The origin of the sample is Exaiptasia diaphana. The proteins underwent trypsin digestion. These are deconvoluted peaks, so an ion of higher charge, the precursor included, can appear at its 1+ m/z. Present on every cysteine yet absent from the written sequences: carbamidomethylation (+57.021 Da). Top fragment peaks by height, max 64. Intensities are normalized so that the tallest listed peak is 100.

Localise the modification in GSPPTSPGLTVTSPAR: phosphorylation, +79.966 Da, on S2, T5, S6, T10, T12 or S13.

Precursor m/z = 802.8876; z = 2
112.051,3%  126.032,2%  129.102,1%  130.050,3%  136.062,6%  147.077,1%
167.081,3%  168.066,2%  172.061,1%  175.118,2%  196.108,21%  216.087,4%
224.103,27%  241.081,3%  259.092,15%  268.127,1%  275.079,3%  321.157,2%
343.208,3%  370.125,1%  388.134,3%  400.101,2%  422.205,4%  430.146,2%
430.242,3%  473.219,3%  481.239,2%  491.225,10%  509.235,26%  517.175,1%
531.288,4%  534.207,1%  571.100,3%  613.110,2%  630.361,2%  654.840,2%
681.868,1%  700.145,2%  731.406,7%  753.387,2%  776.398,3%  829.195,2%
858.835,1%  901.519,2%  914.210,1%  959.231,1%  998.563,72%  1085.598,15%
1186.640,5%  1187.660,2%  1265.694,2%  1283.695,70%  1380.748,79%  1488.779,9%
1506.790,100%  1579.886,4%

GS(+79.97)PPTSPGLTVTSPAR, with S2 as the site. There is a fit between y12 at 1186.640, y13 at 1283.695 and y14 at 1380.748 and S2, and none between y12 at 1186.640, y13 at 1283.695 and y14 at 1380.748 and T5. When tested against y11 at 1085.598, y13 at 1283.695 and y14 at 1380.748, the placement at S2 holds and the placement at S6 does not. Localization to S2 is in line with y10 at 998.563, y13 at 1283.695 and y14 at 1380.748; localization to T10 is not.

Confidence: 0.99
Peak annotations:
y1 175.118
b3-H3PO4 224.103
b4-H3PO4 321.157
y3 343.208
b5-H3PO4 422.205
y4 430.242
b6-H3PO4 509.235
y5 531.288
y6 630.361
y14-H2O(2+) 681.868
y7 731.406
b9-H3PO4 776.398
y9 901.519
y10 998.563
y11 1085.598
y12 1186.640
y13-H2O 1265.694
y13 1283.695
y14 1380.748